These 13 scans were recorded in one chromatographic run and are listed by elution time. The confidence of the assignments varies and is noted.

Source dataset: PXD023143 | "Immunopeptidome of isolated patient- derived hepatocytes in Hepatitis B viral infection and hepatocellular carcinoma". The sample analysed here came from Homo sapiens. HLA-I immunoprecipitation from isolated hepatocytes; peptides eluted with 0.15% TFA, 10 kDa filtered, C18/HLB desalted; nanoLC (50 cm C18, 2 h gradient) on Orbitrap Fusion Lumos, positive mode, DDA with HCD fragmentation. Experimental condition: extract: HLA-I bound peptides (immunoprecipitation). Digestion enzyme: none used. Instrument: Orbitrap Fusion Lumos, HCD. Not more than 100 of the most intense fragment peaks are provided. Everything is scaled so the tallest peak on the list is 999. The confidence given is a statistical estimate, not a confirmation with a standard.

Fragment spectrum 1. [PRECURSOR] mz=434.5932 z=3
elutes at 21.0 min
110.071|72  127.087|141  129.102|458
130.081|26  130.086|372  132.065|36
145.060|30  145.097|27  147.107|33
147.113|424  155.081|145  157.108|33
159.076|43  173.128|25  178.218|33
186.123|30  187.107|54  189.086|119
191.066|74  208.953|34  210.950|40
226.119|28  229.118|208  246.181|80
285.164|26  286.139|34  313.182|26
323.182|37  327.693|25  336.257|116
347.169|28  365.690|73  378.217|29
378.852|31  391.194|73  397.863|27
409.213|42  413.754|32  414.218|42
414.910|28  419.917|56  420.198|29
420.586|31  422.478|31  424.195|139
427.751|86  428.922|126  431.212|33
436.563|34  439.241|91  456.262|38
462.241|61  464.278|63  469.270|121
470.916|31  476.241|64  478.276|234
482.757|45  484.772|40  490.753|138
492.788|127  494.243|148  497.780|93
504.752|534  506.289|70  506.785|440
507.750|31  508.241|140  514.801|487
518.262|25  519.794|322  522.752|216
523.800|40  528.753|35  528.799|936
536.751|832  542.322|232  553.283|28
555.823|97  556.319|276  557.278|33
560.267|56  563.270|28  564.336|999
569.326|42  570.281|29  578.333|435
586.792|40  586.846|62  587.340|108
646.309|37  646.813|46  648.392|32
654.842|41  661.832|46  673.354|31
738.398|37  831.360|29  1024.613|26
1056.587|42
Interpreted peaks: 147.113 -> y1, 246.181 -> y2, 648.392 -> y6, 523.800 -> y10^2, 327.693 -> b6^2, 378.217 -> b7^2, 427.751 -> b8^2, 478.276 -> b9^2, 1056.587 -> b10, 528.799 -> b10^2, 578.333 -> b11^2, 129.102 -> y1-18, 130.086 -> y1-17, 514.801 -> y10-18^2, 738.398 -> b7-17, 469.270 -> b9-18^2, 519.794 -> b10-18^2, 569.326 -> b11-18^2, 428.922 -> precursor-17^3
Leading candidate: RVQGGRTVTTVK
Match probability: 0.98
Share of listed intensity explained: 36%
Cleavages seen: 7 of 11
Observed mass: 1300.758 Da

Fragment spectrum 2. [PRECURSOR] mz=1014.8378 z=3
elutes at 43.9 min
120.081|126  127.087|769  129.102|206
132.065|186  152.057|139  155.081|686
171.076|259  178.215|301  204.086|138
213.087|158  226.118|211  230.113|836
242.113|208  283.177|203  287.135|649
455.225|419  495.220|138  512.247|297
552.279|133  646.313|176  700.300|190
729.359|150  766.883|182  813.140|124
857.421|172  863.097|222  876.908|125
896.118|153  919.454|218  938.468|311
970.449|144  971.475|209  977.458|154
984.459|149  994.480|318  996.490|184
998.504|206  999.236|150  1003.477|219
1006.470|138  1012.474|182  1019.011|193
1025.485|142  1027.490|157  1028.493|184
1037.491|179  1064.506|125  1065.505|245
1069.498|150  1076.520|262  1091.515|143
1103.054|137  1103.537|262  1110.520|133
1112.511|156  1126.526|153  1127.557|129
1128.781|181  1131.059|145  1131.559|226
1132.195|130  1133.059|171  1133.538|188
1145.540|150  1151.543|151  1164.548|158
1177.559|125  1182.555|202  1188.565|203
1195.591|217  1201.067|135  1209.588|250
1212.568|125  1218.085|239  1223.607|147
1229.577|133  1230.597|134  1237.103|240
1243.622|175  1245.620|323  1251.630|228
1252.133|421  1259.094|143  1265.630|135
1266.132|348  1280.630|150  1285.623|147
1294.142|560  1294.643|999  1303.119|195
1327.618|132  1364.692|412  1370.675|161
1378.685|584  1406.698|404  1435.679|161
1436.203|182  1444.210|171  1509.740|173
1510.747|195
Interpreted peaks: none made
Leading candidate: no reliable match
Observed mass: 3041.492 Da

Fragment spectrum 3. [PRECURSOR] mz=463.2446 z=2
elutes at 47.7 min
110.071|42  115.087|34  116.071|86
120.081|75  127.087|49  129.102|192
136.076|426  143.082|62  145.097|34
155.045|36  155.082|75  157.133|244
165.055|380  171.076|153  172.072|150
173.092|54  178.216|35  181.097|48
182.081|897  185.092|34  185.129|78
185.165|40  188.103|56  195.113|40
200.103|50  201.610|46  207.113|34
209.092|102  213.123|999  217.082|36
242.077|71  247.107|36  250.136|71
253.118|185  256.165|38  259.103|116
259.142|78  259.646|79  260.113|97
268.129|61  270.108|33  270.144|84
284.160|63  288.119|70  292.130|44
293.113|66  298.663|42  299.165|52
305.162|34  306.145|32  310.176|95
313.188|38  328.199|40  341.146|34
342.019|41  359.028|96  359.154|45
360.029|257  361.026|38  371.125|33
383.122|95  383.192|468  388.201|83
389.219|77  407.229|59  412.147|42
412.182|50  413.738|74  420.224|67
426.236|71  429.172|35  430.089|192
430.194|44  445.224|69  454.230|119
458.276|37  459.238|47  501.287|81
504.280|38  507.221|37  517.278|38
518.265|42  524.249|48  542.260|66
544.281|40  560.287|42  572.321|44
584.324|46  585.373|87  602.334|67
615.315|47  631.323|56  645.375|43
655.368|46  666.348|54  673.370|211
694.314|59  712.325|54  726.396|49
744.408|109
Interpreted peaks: 182.081 -> y1, 253.118 -> y2, 388.201 -> b4, 501.287 -> b5, 602.334 -> b6, 673.370 -> b7, 744.408 -> b8, 306.145 -> y3-18, 584.324 -> b6-18, 726.396 -> b8-18, 645.375 -> a7, 136.076 -> Y immonium
Leading candidate: AGKMITAAY
Match probability: 0.98
Share of listed intensity explained: 23%
Cleavages seen: 5 of 8
Observed mass: 924.475 Da

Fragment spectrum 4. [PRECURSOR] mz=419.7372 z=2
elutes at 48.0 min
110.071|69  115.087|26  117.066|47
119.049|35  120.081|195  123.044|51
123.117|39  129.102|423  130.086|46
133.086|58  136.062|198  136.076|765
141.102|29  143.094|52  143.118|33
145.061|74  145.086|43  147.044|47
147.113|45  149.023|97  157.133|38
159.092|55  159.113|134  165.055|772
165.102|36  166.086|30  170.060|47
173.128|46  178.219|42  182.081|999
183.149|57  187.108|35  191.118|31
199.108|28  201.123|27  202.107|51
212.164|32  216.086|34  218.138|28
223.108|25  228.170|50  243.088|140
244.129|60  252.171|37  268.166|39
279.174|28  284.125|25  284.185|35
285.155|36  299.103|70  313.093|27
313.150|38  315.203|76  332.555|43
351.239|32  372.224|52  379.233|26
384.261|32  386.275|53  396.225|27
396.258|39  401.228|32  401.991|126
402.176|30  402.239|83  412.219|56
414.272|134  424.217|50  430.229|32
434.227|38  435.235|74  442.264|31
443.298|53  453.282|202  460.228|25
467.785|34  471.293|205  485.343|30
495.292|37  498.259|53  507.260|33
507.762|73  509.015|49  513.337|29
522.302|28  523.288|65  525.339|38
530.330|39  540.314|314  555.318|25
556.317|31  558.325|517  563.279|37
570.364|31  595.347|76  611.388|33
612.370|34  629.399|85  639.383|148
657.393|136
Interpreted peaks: 182.081 -> y1, 595.347 -> y5, 145.061 -> b2, 244.129 -> b3, 372.224 -> b4, 471.293 -> b5, 558.325 -> b6, 657.393 -> b7, 453.282 -> b5-18, 540.314 -> b6-18, 639.383 -> b7-18, 117.066 -> a2, 443.298 -> a5, 530.330 -> a6, 629.399 -> a7, 315.203 -> int(KVS), 384.261 -> int(GVKV), 414.272 -> int(VKVS), 136.076 -> Y immonium
Leading candidate: SGVKVSVY
Match probability: 0.99
Share of listed intensity explained: 44%
Cleavages seen: 6 of 7
Observed mass: 837.460 Da

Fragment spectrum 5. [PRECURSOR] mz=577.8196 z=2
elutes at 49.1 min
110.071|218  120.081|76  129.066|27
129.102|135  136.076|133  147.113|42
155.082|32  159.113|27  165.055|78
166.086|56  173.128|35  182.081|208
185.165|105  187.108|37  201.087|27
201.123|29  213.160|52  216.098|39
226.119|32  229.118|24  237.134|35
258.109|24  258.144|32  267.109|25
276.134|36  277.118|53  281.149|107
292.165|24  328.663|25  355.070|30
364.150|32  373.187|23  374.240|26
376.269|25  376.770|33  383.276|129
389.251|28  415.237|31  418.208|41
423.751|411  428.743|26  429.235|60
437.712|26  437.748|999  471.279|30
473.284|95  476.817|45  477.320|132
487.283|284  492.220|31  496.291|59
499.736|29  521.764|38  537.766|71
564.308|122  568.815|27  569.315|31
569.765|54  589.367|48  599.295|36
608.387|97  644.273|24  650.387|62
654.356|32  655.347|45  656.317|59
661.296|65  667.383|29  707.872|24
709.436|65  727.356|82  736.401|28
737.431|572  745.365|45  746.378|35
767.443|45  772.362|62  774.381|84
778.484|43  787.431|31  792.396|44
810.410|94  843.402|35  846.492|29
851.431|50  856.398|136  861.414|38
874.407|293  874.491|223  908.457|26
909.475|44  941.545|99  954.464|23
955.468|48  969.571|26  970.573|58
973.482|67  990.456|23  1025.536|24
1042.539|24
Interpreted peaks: 182.081 -> y1, 281.149 -> y2, 418.208 -> y3, 772.362 -> y6, 383.276 -> b3, 608.387 -> b5, 737.431 -> b6, 874.491 -> b7, 437.748 -> b7^2, 487.283 -> b8^2, 428.743 -> b7-18^2, 429.235 -> b7-17^2, 709.436 -> a6, 846.492 -> a7, 568.815 -> precursor-18^2, 226.119 -> int(PQ), 237.134 -> int(HV), 258.109 -> int(QE), 267.109 -> int(EH), 492.220 -> int(PQEH), 110.071 -> H immonium, 136.076 -> Y immonium, 569.315 -> precursor-18^2 M+1
Leading candidate: RLLPQEHVY
Match probability: 0.99
Share of listed intensity explained: 45%
Cleavages seen: 5 of 8
Observed mass: 1153.625 Da

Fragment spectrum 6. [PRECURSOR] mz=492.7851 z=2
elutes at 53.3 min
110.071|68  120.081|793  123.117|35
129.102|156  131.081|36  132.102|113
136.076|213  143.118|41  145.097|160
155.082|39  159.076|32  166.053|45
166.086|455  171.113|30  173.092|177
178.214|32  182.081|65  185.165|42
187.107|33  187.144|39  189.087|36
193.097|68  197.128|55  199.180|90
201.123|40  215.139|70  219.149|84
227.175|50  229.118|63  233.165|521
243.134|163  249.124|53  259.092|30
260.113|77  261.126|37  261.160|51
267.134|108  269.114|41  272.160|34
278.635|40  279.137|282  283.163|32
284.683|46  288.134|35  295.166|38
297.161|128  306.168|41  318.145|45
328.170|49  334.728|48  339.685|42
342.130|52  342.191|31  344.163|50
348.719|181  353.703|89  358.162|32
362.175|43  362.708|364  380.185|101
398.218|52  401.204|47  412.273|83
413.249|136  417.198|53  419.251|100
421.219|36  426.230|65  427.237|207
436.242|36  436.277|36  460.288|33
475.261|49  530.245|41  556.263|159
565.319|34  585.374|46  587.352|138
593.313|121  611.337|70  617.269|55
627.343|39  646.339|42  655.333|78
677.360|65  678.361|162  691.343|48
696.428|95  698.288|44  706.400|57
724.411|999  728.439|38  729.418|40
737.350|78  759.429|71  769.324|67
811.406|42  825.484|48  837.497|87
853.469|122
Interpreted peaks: 132.102 -> y1, 587.352 -> y5, 362.708 -> y6^2, 837.497 -> y7, 419.251 -> y7^2, 261.160 -> b2, 398.218 -> b3, 611.337 -> b5, 853.469 -> b7, 427.237 -> b7^2, 243.134 -> y2-18, 706.400 -> y6-18, 353.703 -> y6-18^2, 233.165 -> a2, 143.118 -> int(GI-28), 171.113 -> int(GI), 110.071 -> H immonium, 120.081 -> F immonium
Leading candidate: FIHRGIEL
Match probability: 0.90
Also possible: FLHERGII (0.10)
More than one peptide fits the precursor and some of the fragments.
Share of listed intensity explained: 31%
Cleavages seen: 5 of 7
Observed mass: 983.556 Da

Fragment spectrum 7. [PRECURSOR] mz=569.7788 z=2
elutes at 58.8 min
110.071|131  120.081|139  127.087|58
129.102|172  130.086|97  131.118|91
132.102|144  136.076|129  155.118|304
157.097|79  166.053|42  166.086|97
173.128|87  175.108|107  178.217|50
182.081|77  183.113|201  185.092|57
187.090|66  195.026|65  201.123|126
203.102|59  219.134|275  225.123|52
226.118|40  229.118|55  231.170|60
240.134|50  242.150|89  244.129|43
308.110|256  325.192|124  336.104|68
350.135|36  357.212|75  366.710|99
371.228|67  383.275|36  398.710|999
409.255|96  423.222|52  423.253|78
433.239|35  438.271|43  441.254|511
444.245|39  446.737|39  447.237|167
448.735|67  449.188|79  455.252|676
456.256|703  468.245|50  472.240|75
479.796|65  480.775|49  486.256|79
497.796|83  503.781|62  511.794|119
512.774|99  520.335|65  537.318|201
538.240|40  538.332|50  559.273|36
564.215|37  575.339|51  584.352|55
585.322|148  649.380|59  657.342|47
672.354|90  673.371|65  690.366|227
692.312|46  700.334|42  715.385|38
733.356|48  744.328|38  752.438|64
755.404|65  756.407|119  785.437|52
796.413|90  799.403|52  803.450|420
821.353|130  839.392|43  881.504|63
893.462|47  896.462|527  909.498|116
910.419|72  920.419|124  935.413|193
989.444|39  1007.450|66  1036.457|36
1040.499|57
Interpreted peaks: none made
Leading candidate: no reliable match
Observed mass: 1137.543 Da

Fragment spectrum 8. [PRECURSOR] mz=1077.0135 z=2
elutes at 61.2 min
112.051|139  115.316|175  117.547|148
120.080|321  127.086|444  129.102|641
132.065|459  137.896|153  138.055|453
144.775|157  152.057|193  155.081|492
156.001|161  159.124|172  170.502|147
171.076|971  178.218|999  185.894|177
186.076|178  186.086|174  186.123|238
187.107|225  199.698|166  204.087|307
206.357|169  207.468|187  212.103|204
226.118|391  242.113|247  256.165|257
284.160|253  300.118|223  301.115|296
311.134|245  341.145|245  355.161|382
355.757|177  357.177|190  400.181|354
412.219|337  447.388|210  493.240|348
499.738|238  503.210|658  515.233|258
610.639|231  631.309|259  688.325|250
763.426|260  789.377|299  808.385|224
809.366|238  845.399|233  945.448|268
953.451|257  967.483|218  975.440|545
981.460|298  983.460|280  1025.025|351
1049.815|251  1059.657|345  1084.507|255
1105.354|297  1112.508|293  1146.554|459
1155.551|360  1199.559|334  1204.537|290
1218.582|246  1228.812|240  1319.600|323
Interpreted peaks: none made
Leading candidate: unassigned
Observed mass: 2152.012 Da

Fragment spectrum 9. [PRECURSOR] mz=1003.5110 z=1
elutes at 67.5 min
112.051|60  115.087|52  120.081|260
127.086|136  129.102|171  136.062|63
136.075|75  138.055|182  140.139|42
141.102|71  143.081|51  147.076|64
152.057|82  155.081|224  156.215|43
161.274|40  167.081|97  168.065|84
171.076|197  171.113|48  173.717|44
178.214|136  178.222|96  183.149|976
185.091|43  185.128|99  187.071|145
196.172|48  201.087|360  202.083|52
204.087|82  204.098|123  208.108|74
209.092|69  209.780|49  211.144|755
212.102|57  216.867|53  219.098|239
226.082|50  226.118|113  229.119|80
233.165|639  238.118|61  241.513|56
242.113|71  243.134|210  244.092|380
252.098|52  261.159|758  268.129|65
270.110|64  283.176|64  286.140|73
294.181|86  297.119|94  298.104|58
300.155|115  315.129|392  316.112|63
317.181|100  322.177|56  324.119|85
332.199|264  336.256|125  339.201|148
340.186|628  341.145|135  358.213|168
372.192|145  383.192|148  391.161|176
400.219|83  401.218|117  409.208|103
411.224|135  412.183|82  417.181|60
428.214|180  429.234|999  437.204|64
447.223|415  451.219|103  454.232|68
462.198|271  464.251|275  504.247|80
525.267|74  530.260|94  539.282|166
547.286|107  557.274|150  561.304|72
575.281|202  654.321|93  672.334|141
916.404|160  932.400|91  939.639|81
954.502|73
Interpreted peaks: 219.098 -> y2, 429.234 -> y4, 261.159 -> b2, 332.199 -> b3, 447.223 -> b4, 575.281 -> b5, 672.334 -> b6, 201.087 -> y2-18, 411.224 -> y4-18, 539.282 -> y5-18, 557.274 -> b5-18, 654.321 -> b6-18, 233.165 -> a2, 547.286 -> a5, 300.155 -> int(LAD), 315.129 -> int(ADQ), 322.177 -> int(PIE-18), 339.201 -> int(QPI), 340.186 -> int(PIE), 341.145 -> int(DQP), 412.183 -> int(ADQP), 428.214 -> int(LADQ), 454.232 -> int(DQPI), 120.081 -> F immonium
Leading candidate: FLADQPIEA
Match probability: 0.99
Share of listed intensity explained: 43%
Cleavages seen: 6 of 8
Observed mass: 1002.504 Da

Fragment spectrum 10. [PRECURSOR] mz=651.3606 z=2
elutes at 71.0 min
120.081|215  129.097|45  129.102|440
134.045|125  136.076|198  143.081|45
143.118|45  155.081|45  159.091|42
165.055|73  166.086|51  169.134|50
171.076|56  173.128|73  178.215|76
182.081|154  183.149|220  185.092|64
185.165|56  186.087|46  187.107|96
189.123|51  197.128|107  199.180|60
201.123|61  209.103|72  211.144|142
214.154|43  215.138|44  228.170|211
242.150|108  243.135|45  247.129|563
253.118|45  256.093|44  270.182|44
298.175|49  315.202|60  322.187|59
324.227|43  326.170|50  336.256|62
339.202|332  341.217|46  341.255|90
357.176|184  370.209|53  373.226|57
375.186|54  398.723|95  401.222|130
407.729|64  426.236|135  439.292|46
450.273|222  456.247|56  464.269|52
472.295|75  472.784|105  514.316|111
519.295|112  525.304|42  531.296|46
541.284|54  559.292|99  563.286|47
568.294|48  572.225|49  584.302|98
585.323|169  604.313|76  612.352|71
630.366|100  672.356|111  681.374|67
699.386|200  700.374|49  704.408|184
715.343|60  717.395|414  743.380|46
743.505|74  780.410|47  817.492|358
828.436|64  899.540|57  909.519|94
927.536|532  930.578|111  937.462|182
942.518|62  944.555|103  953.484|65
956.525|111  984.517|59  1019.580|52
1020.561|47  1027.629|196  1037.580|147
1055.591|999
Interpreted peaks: 134.045 -> y1, 247.129 -> y2, 375.186 -> y3, 585.323 -> y5, 672.356 -> y6, 228.170 -> b2, 341.255 -> b3, 472.295 -> b4, 630.366 -> b6, 717.395 -> b7, 407.729 -> b8^2, 927.536 -> b9, 464.269 -> b9^2, 1055.591 -> b10, 357.176 -> y3-18, 568.294 -> y5-17, 211.144 -> b2-17, 324.227 -> b3-17, 612.352 -> b6-18, 699.386 -> b7-18, 700.374 -> b7-17, 398.723 -> b8-18^2, 909.519 -> b9-18, 1037.580 -> b10-18, 519.295 -> b10-18^2, 899.540 -> a9, 185.092 -> int(SP), 214.154 -> int(LQ-28), 242.150 -> int(LQ), 298.175 -> int(SPL), 339.202 -> int(PLQ), 373.226 -> int(KIM), 426.236 -> int(SPLQ)
Leading candidate: VKIMGTSPLQID
Match probability: 0.98
Share of listed intensity explained: 48%
Cleavages seen: 9 of 11
Observed mass: 1300.707 Da

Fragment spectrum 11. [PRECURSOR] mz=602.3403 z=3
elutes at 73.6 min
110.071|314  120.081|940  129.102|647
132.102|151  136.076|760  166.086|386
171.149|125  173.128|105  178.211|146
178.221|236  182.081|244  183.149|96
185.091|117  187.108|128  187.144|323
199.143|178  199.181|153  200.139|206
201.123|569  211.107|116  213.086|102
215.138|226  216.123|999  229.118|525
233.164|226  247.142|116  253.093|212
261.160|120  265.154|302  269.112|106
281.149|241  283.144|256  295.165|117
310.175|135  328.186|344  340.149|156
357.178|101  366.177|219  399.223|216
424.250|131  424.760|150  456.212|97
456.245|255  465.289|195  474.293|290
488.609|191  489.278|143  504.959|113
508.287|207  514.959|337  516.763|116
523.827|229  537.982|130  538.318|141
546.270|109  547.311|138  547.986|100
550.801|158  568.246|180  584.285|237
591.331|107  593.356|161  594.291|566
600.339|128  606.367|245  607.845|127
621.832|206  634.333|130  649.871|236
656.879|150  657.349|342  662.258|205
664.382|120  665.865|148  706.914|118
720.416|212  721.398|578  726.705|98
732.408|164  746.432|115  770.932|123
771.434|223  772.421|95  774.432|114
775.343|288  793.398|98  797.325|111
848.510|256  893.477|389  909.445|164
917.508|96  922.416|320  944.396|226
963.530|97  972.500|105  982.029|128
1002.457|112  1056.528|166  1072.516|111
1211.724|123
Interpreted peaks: 166.086 -> y1, 265.154 -> y2, 1211.724 -> y12, 606.367 -> y12^2, 732.408 -> y14^2, 488.609 -> y14^3, 229.118 -> b2, 594.291 -> b5, 516.763 -> b10^2, 621.832 -> b12^2, 657.349 -> b13^2, 721.398 -> b14^2, 770.932 -> b15^2, 247.142 -> y2-18, 211.107 -> b2-18, 201.123 -> a2, 366.177 -> int(IHD), 110.071 -> H immonium, 120.081 -> F immonium, 771.434 -> b15^2 M+1
Leading candidate: DIIHDPGRGAPLAKVVF
Match probability: 0.99
Share of listed intensity explained: 29%
Cleavages seen: 9 of 16
Observed mass: 1803.999 Da

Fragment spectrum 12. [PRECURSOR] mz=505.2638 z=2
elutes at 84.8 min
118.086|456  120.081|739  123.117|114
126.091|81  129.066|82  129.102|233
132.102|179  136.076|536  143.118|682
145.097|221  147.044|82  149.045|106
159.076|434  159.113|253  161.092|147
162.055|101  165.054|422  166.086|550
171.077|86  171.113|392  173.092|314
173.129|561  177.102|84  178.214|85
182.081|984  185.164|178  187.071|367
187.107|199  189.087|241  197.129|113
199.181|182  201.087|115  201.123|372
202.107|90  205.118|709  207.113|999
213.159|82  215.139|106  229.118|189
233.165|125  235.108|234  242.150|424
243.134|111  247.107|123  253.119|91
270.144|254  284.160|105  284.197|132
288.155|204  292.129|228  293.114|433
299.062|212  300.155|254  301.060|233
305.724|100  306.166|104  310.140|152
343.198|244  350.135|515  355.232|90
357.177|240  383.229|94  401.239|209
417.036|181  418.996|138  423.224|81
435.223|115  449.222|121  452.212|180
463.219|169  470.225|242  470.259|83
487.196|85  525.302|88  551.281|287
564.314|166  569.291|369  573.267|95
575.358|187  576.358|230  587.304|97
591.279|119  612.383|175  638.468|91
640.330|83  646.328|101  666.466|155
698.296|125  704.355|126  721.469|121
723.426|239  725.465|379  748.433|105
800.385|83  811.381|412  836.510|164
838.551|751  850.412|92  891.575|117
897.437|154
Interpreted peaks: 118.086 -> y1, 205.118 -> y2, 306.166 -> y3, 235.108 -> b2, 350.135 -> b3, 463.219 -> b4, 591.279 -> b5, 704.355 -> b6, 187.107 -> y2-18, 288.155 -> y3-18, 401.239 -> y4-18, 573.267 -> b5-18, 207.113 -> a2, 435.223 -> a4, 343.198 -> int(QLT), 355.232 -> int(IQL), 357.177 -> int(DIQ), 470.259 -> int(DIQL), 120.081 -> F immonium
Leading candidate: SFDIQLTSV
Match probability: 0.98
Share of listed intensity explained: 24%
Cleavages seen: 7 of 8
Observed mass: 1008.513 Da

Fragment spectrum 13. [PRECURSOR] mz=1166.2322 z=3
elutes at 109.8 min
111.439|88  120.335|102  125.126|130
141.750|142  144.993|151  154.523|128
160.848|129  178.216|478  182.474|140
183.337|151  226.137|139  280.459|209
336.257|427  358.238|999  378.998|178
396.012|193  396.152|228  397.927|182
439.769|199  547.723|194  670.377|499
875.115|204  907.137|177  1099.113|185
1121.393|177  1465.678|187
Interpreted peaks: none made
Leading candidate: none found
Observed mass: 3495.675 Da